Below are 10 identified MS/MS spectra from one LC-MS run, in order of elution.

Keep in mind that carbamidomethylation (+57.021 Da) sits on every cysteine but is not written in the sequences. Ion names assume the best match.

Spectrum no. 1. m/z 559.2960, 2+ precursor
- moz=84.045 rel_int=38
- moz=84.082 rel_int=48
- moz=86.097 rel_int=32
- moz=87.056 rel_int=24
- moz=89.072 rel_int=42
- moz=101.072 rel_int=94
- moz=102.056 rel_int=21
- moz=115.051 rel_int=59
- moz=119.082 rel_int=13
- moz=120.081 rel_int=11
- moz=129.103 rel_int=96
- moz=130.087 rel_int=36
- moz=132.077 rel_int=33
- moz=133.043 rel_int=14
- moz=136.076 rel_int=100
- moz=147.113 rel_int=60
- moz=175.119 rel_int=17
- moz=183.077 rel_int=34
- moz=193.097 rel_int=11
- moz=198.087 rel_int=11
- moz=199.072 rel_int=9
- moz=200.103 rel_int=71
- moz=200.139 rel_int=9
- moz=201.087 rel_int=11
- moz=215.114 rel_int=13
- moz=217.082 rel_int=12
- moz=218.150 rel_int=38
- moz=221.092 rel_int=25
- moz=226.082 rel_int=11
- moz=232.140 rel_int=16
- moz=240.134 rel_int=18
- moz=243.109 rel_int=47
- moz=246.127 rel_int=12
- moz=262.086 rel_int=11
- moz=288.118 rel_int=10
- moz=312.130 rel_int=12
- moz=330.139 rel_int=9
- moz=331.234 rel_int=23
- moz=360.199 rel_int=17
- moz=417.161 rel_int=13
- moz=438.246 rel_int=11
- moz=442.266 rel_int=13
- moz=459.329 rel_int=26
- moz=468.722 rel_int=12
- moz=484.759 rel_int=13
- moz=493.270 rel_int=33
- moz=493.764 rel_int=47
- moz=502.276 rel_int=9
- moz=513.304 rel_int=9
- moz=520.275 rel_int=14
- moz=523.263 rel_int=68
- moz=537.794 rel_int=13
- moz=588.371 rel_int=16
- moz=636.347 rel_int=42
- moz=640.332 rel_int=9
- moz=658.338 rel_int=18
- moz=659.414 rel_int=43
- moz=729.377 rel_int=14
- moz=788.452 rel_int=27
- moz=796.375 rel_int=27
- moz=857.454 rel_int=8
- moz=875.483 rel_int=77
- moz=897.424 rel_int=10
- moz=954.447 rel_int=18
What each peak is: 147.113 y(1) +K | 218.150 y(2) +A | 331.234 y(3) +L | 459.329 y(4) +K | 588.371 y(5) +E | 659.414 y(6) +A | 788.452 y(7) +E | 875.483 y(8) +S | 438.246 y(8)++ | 502.276 y(9)++ +Q | 115.051 b(1) +(carb)-A | 243.109 b(2) +Q | 330.139 b(3) +S | 129.103 y(1)-H2O | 130.087 y(1)-NH3 | 200.139 y(2)-H2O | 493.270 y(9)-H2O++ | 493.764 y(9)-NH3++ | 226.082 b(2)-NH3 | 312.130 b(3)-H2O | 954.447 b(9)-NH3 | 87.056 a(1) | 215.114 a(2) | 288.118 int. SEA | 417.161 int. SEAE | 442.266 int. AEKL | 84.045 E-H2O immonium | 84.082 K-NH3 immonium | 86.097 L/I immonium | 101.072 Q immonium | 102.056 E immonium
Sequences that fit:
1. (carb)-AQSEAEKLAK (0.99)

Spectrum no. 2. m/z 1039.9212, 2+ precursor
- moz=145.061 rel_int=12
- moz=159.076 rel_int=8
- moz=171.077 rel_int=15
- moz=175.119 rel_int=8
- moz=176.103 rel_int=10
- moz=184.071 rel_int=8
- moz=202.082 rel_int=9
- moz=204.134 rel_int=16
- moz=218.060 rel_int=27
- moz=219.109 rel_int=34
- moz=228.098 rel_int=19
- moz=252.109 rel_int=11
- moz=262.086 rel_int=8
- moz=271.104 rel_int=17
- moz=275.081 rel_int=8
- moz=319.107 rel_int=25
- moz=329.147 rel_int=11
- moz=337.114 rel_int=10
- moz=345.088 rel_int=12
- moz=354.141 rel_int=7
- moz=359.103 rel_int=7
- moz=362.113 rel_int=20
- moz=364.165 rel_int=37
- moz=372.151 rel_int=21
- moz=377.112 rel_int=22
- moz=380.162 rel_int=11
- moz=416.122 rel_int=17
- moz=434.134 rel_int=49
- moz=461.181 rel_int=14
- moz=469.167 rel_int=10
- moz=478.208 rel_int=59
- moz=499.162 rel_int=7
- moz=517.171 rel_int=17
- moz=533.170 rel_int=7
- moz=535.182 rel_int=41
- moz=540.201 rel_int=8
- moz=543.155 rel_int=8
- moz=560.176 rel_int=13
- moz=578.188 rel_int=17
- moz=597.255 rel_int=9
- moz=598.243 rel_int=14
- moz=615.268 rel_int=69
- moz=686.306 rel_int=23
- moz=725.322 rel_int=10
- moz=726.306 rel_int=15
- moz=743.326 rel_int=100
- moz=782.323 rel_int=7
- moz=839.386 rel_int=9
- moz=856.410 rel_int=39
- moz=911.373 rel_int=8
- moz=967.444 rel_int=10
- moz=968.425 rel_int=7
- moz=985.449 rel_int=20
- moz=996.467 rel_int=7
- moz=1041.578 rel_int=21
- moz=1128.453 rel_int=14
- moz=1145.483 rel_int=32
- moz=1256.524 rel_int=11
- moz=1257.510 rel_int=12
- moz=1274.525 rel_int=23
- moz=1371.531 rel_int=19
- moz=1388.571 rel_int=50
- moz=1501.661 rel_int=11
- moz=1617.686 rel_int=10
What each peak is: 204.134 y(2) +GK | 364.165 y(3) +C | 478.208 y(4) +N | 615.268 y(5) +H | 686.306 y(6) +A | 743.326 y(7) +G | 856.410 y(8) +I | 985.449 y(9) +E | 1145.483 y(10) +C | 1274.525 y(11) +E | 1388.571 y(12) +N | 1501.661 y(13) +I | 145.061 b(1) +(carb)-T | 202.082 b(2) +G | 362.113 b(3) +C | 578.188 b(5) +TD | 461.181 y(4)-NH3 | 598.243 y(5)-NH3 | 726.306 y(7)-NH3 | 839.386 y(8)-NH3 | 967.444 y(9)-H2O | 968.425 y(9)-NH3 | 1128.453 y(10)-NH3 | 1256.524 y(11)-H2O | 1257.510 y(11)-NH3 | 1371.531 y(12)-NH3 | 184.071 b(2)-H2O | 560.176 b(5)-H2O | 218.060 int. GC | 252.109 int. HN | 262.086 int. CT | 275.081 int. NC | 319.107 int. GCT | 359.103 int. CTD-H2O | 377.112 int. CTD | 434.134 int. GCTD | 533.170 int. NECE
Sequences that fit:
1. (carb)-TGCTDINECEIGAHNCGK (0.99)

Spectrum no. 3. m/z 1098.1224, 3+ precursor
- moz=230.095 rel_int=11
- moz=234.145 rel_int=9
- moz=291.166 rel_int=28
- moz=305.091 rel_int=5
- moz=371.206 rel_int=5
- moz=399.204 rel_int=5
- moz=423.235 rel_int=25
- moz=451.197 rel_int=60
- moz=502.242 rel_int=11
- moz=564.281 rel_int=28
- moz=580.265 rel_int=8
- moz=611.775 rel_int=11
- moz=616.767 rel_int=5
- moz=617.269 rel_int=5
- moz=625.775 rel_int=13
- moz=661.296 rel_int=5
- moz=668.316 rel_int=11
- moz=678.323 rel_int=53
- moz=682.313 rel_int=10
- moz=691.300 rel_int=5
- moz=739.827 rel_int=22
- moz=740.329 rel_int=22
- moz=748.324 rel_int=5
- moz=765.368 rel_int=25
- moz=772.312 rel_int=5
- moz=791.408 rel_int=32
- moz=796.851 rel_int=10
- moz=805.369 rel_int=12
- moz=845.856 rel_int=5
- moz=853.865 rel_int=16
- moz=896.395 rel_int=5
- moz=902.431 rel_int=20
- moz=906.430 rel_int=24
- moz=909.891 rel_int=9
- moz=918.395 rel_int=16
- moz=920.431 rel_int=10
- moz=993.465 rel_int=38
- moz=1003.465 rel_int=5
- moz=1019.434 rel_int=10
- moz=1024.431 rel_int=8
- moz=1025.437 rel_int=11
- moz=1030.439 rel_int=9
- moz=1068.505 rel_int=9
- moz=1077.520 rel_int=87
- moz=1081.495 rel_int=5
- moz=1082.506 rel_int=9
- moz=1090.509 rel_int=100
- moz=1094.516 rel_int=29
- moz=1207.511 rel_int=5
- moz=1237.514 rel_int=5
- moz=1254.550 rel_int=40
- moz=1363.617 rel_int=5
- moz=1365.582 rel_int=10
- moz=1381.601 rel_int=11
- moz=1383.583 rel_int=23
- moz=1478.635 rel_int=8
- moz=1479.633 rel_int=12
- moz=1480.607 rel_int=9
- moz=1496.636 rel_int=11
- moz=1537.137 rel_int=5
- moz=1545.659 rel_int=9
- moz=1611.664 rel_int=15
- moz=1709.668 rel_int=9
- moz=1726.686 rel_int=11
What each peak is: 234.145 y(2) +SK | 291.166 y(3) +G | 451.197 y(4) +C | 564.281 y(5) +L | 678.323 y(6) +N | 791.408 y(7) +I | 906.430 y(8) +D | 993.465 y(9) +S | 1094.516 y(10) +T | 1254.550 y(11) +C | 1383.583 y(12) +E | 1611.664 y(14) +NN | 1726.686 y(15) +D | 1496.636 y(26)++ | 1030.439 y(27)+++ +P | 661.296 y(6)-NH3 | 1237.514 y(11)-NH3 | 1365.582 y(12)-H2O | 1479.633 y(13)-H2O | 1480.607 y(13)-NH3 | 1709.668 y(15)-NH3 | 305.091 int. CGS | 399.204 int. PPGF | 668.316 int. PGFTQH
Sequences that fit:
1. (carb)-CPPGFTQHHTSCIDNNECTSDINLCGSK (0.99)

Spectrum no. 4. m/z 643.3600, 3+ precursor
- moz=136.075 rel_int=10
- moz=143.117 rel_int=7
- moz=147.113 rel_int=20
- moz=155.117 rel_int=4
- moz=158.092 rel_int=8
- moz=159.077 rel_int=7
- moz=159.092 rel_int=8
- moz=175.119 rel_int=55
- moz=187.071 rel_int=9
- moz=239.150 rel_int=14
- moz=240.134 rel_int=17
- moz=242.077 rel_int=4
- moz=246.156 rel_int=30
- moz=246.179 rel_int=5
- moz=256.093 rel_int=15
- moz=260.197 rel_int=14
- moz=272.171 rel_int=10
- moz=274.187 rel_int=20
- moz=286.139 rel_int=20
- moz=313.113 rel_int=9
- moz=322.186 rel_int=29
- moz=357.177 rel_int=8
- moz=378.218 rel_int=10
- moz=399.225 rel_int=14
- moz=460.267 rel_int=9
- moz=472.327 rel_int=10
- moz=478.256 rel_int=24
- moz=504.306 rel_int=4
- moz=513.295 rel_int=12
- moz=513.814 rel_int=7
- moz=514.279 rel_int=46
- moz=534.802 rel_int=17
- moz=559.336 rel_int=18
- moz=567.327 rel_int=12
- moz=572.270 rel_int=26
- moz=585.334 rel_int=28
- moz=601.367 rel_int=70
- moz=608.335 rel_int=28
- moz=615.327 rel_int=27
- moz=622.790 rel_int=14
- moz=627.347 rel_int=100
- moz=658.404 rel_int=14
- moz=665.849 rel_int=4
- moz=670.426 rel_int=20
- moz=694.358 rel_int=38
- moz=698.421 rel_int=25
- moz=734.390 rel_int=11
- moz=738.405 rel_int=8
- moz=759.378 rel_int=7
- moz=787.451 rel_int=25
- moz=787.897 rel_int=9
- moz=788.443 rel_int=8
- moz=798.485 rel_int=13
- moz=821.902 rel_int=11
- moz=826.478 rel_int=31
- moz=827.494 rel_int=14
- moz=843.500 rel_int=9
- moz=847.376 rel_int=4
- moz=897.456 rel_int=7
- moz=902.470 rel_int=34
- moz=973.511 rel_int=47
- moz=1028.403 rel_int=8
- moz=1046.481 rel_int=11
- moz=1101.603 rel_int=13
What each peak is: 175.119 y(1) +R | 274.187 y(2) +V | 460.267 y(3) +W | 559.336 y(4) +V | 658.404 y(5) +V | 787.451 y(6) +E | 902.470 y(7) +D | 973.511 y(8) +A | 1101.603 y(9) +K | 585.334 b(5) | 698.421 b(6) +I | 826.478 b(7) +Q | 158.092 y(1)-NH3 | 478.256 y(8)-H2O++ | 239.150 b(2)-NH3 | 567.327 b(5)-H2O | 504.306 b(9)-H2O++ | 670.426 a(6) | 798.485 a(7) | 159.092 W immonium
Sequences that fit:
1. VRDLTIQKADEVVWVR selected as M+1 (0.85)
2. something unlisted (0.15)

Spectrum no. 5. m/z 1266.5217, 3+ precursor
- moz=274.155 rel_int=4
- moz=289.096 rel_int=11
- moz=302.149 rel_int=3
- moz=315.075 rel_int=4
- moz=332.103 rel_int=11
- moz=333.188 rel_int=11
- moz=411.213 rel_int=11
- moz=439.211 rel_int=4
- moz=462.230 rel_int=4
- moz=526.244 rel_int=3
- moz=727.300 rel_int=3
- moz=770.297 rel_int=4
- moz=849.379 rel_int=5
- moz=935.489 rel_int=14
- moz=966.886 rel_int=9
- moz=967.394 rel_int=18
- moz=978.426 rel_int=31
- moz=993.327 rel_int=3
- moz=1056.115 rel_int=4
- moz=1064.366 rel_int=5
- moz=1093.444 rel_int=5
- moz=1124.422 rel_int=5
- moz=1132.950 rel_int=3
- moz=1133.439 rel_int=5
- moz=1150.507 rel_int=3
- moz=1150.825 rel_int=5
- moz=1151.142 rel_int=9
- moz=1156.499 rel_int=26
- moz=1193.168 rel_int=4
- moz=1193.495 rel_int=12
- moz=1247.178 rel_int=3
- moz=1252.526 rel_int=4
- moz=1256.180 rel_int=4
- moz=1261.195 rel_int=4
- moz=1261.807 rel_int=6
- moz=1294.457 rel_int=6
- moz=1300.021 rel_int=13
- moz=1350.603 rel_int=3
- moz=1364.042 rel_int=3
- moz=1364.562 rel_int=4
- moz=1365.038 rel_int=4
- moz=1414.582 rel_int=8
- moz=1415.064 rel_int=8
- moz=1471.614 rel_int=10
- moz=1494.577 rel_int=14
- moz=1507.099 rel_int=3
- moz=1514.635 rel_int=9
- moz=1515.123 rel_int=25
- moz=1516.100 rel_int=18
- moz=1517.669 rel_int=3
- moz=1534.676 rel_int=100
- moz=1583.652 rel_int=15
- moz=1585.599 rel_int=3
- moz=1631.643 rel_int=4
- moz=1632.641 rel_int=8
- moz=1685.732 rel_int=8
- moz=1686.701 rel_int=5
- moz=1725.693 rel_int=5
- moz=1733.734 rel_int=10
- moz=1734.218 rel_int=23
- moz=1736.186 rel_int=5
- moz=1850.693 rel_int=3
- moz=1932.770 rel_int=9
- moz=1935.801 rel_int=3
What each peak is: 333.188 y(3) +TGR | 462.230 y(4) +E | 849.379 y(7) +CNI | 978.426 y(8) +E | 1093.444 y(9) +D | 1350.603 y(12) +GSI | 1534.676 y(14) +PS | 1364.042 y(24)++ | 1414.582 y(25)++ +T | 1514.635 y(27)++ +SL | 1733.734 y(31)++ | 332.103 b(2) +(carb)-CQ | 770.297 b(6) | 1517.669 y(14)-NH3 | 315.075 b(2)-NH3 | 289.096 int. AGC | 302.149 int. PGF | 439.211 int. PGFH | 526.244 int. PGFHS
Sequences that fit:
1. (carb)-CQPGFHSLTEAGCRPCSCDPSGSIDECNIETGR (0.90)

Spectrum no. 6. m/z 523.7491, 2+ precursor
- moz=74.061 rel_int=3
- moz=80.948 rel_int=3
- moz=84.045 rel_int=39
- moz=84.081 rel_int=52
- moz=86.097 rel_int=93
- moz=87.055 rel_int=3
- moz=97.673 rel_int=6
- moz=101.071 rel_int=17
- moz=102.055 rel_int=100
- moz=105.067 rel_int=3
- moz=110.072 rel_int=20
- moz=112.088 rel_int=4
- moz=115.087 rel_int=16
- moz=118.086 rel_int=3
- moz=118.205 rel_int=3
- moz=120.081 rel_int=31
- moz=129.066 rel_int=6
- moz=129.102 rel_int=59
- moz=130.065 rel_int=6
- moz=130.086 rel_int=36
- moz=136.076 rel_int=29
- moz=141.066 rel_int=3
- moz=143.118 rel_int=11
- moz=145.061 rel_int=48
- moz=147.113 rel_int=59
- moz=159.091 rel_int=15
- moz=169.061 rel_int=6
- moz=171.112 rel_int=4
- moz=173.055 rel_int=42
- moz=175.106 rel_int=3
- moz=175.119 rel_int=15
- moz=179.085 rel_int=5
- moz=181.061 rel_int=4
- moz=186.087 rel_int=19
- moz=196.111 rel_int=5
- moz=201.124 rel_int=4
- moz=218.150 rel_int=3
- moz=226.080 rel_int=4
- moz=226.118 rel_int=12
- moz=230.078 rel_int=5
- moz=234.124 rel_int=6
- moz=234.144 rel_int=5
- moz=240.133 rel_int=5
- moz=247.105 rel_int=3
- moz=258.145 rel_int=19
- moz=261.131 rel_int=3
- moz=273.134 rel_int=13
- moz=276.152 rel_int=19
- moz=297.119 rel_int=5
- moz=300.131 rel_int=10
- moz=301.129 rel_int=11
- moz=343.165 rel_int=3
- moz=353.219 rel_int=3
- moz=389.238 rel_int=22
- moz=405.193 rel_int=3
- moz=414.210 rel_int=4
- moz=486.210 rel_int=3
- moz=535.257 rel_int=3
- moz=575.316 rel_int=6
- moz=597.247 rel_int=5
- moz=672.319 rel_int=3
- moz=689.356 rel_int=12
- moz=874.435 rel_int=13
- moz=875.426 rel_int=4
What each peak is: 147.113 y(1) +K | 276.152 y(2) +E | 389.238 y(3) +L | 575.316 y(4) +W | 689.356 y(5) +N | 874.435 y(7) +GQ | 173.055 b(1) +(carb)-E | 230.078 b(2) +G | 129.102 y(1)-H2O | 130.086 y(1)-NH3 | 258.145 y(2)-H2O | 145.061 a(1) | 300.131 int. GQN | 414.210 int. NWL | 486.210 int. GQNW | 84.045 E-H2O immonium | 84.081 K-NH3 immonium | 86.097 L/I immonium | 87.055 N immonium | 101.071 Q immonium | 102.055 E immonium | 159.091 W immonium
Sequences that fit:
1. (carb)-EGQNWLEK (0.99)

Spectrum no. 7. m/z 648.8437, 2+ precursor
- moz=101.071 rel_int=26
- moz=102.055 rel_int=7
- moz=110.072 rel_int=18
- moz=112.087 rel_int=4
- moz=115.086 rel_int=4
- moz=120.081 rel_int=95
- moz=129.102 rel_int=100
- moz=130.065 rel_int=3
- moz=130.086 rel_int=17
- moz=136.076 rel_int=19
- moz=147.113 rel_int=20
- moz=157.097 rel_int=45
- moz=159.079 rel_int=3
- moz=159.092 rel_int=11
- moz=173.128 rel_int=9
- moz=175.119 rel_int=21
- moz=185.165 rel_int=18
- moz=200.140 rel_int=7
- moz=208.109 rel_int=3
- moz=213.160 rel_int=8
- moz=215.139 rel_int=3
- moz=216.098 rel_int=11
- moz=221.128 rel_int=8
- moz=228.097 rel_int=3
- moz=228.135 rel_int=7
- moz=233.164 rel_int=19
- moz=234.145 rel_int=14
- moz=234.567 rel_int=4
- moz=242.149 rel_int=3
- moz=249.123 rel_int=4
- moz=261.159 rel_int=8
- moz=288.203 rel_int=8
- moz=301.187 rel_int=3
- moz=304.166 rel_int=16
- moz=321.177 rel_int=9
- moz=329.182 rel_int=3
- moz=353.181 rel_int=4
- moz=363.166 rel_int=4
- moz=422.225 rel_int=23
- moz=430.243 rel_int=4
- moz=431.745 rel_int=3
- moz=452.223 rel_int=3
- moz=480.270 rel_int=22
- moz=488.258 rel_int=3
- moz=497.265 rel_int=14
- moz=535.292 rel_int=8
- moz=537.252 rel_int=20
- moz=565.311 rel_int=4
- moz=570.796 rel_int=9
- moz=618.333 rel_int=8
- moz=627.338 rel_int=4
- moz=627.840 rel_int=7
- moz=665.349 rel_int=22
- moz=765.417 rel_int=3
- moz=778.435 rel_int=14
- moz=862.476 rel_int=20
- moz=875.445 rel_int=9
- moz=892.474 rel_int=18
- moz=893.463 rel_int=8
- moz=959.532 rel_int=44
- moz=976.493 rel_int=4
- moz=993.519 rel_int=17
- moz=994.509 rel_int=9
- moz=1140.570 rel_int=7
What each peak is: 147.113 y(1) +K | 234.145 y(2) +S | 321.177 y(3) +S | 422.225 y(4) +T | 537.252 y(5) +D | 665.349 y(6) +K | 778.435 y(7) +L | 892.474 y(8) +N | 993.519 y(9) +T | 497.265 y(9)++ | 570.796 y(10)++ +F | 157.097 b(1) +(carb)-L | 304.166 b(2) +F | 130.086 y(1)-NH3 | 875.445 y(8)-NH3 | 488.258 y(9)-H2O++ | 129.102 a(1) | 200.140 int. NL-CO | 216.098 int. TN | 221.128 int. FT-CO | 228.135 int. NL | 249.123 int. FT | 329.182 int. TNL | 363.166 int. FTN | 120.081 F immonium
Sequences that fit:
1. (carb)-LFTNLKDTSSK (0.99)

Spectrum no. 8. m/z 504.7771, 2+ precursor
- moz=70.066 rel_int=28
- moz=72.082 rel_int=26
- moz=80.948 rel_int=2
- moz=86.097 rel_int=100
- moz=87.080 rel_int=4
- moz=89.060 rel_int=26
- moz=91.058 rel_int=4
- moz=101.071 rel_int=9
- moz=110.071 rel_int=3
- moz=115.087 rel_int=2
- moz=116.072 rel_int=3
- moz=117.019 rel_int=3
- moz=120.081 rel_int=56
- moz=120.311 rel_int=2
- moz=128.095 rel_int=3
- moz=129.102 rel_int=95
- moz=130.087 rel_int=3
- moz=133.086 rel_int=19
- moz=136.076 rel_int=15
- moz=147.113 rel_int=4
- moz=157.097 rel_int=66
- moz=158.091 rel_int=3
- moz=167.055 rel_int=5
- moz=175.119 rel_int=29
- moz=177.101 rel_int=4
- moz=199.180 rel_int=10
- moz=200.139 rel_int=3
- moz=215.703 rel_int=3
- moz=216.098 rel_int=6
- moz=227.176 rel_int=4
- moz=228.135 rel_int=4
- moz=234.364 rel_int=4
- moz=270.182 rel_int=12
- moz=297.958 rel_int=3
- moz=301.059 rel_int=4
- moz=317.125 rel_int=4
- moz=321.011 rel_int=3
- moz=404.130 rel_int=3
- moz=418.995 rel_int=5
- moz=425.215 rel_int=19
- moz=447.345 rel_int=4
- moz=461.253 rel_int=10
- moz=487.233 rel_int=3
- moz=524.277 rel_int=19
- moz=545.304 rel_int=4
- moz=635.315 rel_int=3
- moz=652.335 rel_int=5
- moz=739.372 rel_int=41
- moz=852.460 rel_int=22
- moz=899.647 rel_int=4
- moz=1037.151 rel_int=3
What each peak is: 175.119 y(1) +R | 425.215 y(3) +SY | 524.277 y(4) +V | 652.335 y(5) +Q | 739.372 y(6) +S | 852.460 y(7) +L | 157.097 b(1) +(carb)-I | 270.182 b(2) +L | 158.091 y(1)-NH3 | 635.315 y(5)-NH3 | 129.102 a(1) | 200.139 int. QV-CO | 216.098 int. SQ | 228.135 int. QV | 72.082 V immonium | 86.097 L/I immonium | 101.071 Q immonium | 136.076 Y immonium
Sequences that fit:
1. (carb)-ILSQVSYR (0.99)

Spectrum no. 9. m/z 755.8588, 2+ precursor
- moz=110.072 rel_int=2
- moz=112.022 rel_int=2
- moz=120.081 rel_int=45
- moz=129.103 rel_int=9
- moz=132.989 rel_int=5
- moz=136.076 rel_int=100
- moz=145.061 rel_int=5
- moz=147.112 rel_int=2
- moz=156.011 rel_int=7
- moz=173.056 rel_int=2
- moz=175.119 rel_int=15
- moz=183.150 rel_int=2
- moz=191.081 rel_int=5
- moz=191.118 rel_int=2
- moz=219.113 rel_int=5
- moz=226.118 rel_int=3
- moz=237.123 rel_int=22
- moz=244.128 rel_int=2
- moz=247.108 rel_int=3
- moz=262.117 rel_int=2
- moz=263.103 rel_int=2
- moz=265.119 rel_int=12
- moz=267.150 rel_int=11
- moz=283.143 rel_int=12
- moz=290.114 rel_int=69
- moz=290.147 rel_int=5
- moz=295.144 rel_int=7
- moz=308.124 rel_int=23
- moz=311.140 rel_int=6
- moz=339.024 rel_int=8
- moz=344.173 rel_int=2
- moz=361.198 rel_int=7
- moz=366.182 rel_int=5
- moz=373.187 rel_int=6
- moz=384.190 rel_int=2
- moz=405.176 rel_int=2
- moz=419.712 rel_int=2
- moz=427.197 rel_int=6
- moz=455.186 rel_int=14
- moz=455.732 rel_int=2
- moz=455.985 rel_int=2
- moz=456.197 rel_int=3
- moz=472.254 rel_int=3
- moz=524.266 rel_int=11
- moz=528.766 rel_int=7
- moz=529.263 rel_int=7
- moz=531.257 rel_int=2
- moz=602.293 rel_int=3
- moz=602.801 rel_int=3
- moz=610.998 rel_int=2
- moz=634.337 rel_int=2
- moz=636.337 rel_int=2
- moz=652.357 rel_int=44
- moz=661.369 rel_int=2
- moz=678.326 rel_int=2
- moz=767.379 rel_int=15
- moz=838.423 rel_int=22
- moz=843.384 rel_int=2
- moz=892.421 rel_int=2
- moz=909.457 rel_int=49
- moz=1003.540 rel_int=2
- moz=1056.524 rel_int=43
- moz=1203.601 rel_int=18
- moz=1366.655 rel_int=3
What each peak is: 175.119 y(1) +R | 361.198 y(2) +W | 524.266 y(3) +Y | 652.357 y(4) +K | 767.379 y(5) +D | 384.190 y(5)++ | 838.423 y(6) +A | 419.712 y(6)++ | 909.457 y(7) +A | 1056.524 y(8) +F | 528.766 y(8)++ | 1203.601 y(9) +F | 602.293 y(9)++ | 1366.655 y(10) +Y | 145.061 b(1) +(carb)-T | 308.124 b(2) +Y | 455.186 b(3) +F | 344.173 y(2)-NH3 | 892.421 y(7)-NH3 | 290.114 b(2)-H2O | 427.197 a(3) | 191.118 int. FA-CO | 219.113 int. FA | 244.128 int. DK | 267.150 int. FF-CO | 283.143 int. YF-CO | 290.147 int. FAA | 295.144 int. FF | 311.140 int. YF | 366.182 int. FFA | 405.176 int. FAAD | 120.081 F immonium | 136.076 Y immonium | 529.263 y(8)++ iso1
Sequences that fit:
1. (carb)-TYFFAADKYWR (0.99)

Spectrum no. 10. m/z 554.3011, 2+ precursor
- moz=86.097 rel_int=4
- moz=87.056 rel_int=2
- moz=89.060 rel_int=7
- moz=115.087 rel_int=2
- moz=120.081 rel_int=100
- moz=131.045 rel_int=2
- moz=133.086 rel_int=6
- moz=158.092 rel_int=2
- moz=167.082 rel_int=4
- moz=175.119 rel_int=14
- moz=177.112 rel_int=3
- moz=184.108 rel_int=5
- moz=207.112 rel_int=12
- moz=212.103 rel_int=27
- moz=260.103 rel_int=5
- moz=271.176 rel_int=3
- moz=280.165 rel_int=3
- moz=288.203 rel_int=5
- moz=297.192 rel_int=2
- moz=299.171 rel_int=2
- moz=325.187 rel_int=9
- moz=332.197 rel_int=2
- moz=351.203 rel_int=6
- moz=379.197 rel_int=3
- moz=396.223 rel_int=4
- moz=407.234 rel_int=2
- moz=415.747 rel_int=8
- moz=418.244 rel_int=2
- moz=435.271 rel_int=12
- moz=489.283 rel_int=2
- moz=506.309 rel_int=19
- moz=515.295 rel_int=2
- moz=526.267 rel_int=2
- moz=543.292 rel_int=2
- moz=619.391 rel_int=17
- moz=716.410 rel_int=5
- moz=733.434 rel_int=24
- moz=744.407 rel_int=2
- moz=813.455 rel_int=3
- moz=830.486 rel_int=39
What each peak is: 175.119 y(1) +R | 288.203 y(2) +I | 435.271 y(3) +F | 506.309 y(4) +A | 619.391 y(5) +L | 733.434 y(6) +N | 830.486 y(7) +P | 415.747 y(7)++ | 489.283 y(8)++ +F | 131.045 b(1) +(carb)-S | 158.092 y(1)-NH3 | 271.176 y(2)-NH3 | 418.244 y(3)-NH3 | 716.410 y(6)-NH3 | 813.455 y(7)-NH3 | 407.234 y(7)-NH3++ | 260.103 b(2)-H2O | 184.108 int. PN-CO | 212.103 int. PN | 299.171 int. NLA | 325.187 int. PNL | 332.197 int. LAF | 396.223 int. PNLA | 543.292 int. PNLAF | 86.097 L/I immonium | 87.056 N immonium | 120.081 F immonium
Sequences that fit:
1. (carb)-SFPNLAFIR (0.99)

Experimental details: The biological material was derived from Homo sapiens. Conditions of this sample: material: lung tissue; clinical group: lung squamous cell carcinoma tumor; method: label-free LC-MS/MS, Q Exactive, basic reversed-phase fractionation; fraction: bRPLC fraction 11. The digestion used trypsin. Fragmentation | HCD.